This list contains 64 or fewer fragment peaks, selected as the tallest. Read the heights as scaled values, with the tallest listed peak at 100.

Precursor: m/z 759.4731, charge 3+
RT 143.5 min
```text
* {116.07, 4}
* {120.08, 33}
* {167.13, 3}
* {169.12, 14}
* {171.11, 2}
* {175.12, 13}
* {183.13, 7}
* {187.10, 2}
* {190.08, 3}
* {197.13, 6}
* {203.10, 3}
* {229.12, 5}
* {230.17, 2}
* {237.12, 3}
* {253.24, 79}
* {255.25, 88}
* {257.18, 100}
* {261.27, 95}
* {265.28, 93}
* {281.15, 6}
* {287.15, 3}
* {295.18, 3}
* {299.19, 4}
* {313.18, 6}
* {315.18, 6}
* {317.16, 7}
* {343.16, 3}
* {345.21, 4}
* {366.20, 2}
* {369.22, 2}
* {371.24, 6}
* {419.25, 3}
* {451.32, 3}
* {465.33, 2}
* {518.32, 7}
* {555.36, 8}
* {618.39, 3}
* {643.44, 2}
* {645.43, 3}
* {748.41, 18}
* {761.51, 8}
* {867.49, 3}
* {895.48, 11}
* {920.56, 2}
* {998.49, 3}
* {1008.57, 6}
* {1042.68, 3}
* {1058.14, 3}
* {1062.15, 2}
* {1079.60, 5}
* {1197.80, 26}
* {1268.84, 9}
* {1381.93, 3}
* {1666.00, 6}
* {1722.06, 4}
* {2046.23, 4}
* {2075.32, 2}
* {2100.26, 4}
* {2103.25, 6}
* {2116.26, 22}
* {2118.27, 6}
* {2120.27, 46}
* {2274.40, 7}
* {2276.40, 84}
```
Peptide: (+304.21)-NVTEFLAPLK(+304.21)PVAIR
Estimated confidence: almost certain
Modified residues: a TMTpro tag on the N-terminus and a TMTpro tag on K10 | Calculated monoisotopic mass: 2275.3913 Da | Error: +2.7 ppm | Matched intensity: 25% | Backbone bonds with an ion: 8 of 14 | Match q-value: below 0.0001 | Protein match: Probable RNA-binding protein 19 (Rbm19, G3GU41) | Protein's organism: Cricetulus griseus
Explained peaks: y1 175.12, y5 555.36, y8 1197.80, y9 1268.84, y10 1381.93, b1 419.25, b2 518.32, b4 748.41, b5 895.48, b6 1008.57, b7 1079.60, b10 1722.06, y14-H2O++ 920.56, a5 867.49, precursor 2276.40, imm. F 120.08

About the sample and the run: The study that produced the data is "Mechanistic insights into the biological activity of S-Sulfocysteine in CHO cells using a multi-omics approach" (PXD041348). The specimen is from Cricetulus griseus. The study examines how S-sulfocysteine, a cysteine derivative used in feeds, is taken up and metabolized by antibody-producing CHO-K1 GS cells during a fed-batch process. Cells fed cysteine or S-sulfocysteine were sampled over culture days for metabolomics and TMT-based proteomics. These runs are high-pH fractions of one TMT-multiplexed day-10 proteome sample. Sample details: run type: fraction series; strain: CHO-K1 GS; material: cells; extract: tryptic peptides, high pH reversed-phase fraction; fraction: fraction 4. Protease for the digest: trypsin. Note that the instrument was timsTOF Pro.